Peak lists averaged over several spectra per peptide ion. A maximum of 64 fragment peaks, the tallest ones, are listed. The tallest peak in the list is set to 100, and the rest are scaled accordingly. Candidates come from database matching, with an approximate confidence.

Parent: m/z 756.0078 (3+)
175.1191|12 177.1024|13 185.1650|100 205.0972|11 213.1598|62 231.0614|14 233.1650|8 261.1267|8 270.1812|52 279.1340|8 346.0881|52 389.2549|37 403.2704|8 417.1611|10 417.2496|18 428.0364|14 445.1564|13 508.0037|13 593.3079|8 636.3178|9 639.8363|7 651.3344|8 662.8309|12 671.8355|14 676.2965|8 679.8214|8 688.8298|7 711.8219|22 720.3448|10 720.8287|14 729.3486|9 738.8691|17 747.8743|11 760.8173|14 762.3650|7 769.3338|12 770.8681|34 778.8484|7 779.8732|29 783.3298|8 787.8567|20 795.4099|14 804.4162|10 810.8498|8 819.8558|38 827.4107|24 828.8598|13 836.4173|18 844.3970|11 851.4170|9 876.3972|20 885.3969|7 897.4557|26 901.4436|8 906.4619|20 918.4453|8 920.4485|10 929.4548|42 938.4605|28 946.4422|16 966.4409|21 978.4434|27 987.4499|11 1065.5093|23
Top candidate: VLGFIT[Phospho]DAGGRT[Phospho]SHTSIM[Oxidation]AR
Estimated confidence: 0.30
Other possibilities: VLGFITDAGGRTS[Phospho]HT[Phospho]SIM[Oxidation]AR - 0.20; VLGFITDAGGRT[Phospho]S[Phospho]HTSIM[Oxidation]AR - 0.15; VLGFIT[Phospho]DAGGRTS[Phospho]HTSIM[Oxidation]AR - 0.10
Too few site-determining ions to place the modification firmly.
Peak annotations (top candidate):
| m/z | ion |
|---|---|
| 175.12 | y1 |
| 593.31 | y5 |
| 918.45 | y8 |
| 720.83 | y13^2+ |
| 213.16 | b2 |
| 270.18 | b3 |
| 417.25 | b4 |
| 636.32 | y12-H3PO4^2+ |
| 676.30 | y12-H2O^2+ |
| 671.84 | y13-H3PO4^2+ |
| 688.83 | y13-CH4SO^2+ |
| 711.82 | y13-H2O^2+ |
| 729.35 | y14-H3PO4^2+ |
| 769.33 | y14-H2O^2+ |
| 819.86 | y15-H3PO4^2+ |
| 876.40 | y16-H3PO4^2+ |
| 978.44 | y18-H3PO4^2+ |
| 185.17 | a2 |
| 389.25 | a4 |

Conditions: The specimen is from Escherichia coli. The data were collected using HCD fragmentation.